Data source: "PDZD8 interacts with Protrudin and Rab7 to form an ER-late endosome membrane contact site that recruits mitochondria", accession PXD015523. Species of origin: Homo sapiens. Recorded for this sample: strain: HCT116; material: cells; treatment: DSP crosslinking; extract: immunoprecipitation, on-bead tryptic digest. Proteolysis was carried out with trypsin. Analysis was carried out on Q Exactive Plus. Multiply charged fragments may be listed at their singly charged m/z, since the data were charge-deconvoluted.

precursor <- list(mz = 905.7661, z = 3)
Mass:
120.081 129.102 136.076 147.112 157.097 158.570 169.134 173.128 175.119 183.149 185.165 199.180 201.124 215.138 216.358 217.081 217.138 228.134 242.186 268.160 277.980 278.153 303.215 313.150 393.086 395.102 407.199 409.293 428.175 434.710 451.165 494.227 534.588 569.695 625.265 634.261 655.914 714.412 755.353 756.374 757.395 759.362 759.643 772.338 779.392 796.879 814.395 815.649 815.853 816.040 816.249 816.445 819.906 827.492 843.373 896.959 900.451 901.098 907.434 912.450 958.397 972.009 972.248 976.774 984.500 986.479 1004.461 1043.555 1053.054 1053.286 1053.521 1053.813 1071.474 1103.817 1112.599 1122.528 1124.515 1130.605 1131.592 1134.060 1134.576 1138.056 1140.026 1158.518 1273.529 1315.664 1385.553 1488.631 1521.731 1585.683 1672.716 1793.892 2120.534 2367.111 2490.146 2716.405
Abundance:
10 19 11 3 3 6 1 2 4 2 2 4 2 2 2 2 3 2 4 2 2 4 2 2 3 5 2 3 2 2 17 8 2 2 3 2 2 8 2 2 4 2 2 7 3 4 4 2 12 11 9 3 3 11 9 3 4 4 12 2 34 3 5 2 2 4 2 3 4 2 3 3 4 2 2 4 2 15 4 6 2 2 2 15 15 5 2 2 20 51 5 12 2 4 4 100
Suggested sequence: LKASSQVLSESPSQDSLDAFMSEMK
Match confidence: confident
Mods: none
Calculated mass: 2714.2779 Da
Mass error: -0.5 ppm
Explained intensity: 39%
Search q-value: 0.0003
Species: Homo sapiens
Observed mass: 2714.276 Da
Interpreted peaks: {"147.112": "y1", "278.153": "y2", "407.199": "y3", "494.227": "y4", "625.265": "y5", "772.338": "y6", "843.373": "y7", "958.397": "y8", "1071.474": "y9", "1158.518": "y10", "1273.529": "y11", "1488.631": "y13", "1585.683": "y14", "1672.716": "y15", "242.186": "b2", "714.412": "b7", "827.492": "b8", "1130.605": "b11", "779.392": "b15²⁺", "129.102": "y1-H2O", "1112.599": "b11-H2O", "814.395": "b16-NH3²⁺", "313.150": "internal PSQ", "428.175": "internal PSQD", "120.081": "imm. F"}